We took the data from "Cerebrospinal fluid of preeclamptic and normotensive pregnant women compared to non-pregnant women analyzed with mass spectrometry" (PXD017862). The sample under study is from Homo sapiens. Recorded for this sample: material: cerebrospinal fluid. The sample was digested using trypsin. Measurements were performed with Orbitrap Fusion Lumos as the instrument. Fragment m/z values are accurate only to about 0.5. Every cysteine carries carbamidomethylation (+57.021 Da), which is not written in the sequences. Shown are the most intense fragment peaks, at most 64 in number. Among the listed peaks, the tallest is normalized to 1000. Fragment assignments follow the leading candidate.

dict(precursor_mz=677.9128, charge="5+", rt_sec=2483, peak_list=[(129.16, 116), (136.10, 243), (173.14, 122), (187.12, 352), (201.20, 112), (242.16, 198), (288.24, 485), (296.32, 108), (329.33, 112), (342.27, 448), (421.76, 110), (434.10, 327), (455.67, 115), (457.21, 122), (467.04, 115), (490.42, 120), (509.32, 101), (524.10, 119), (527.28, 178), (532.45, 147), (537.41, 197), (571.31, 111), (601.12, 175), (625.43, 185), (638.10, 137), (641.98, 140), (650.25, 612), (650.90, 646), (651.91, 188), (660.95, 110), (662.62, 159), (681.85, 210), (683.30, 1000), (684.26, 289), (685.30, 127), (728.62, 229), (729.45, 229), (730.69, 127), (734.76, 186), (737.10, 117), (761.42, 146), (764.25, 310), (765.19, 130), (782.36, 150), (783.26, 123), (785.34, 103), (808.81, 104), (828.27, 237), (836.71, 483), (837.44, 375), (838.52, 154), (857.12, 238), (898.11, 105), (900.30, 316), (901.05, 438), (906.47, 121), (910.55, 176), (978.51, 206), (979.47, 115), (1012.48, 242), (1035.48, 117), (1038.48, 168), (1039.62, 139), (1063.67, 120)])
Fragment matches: 136.10 imm(Y) | 288.24 y(2) | 532.45 y(4) | 537.41 y(8)^2 | 571.31 b(5) | 650.25 b(6)-H2O or y(10)^2 | 728.62 y(12)^2 | 764.25 y(13)^2 | 828.27 y(14)^2 or b(14)-H2O^2 | 837.44 b(14)^2 | 857.12 y(15)^2 or b(15)-H2O^2 | 900.30 y(16)^2 | 978.51 b(9) | 979.47 b(9) iso1
Peptide candidates: {"NPDEDPRGPWCYVSGEAGVPEKRPCEDLR": "almost certain, 99%"}
Formula: C143H217N43O49S2
Calculated monoisotopic mass: 3384.5252 Da
Precursor mass error: +0.7 ppm
Intensity explained: 28%
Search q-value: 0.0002
Precursor neutral mass: 3384.528 Da
Residues the ladder does not order: N1-D5, P6-P9, W10-V13, G15-E16, G18-E21, K22-C25, E26-D27, L28-R29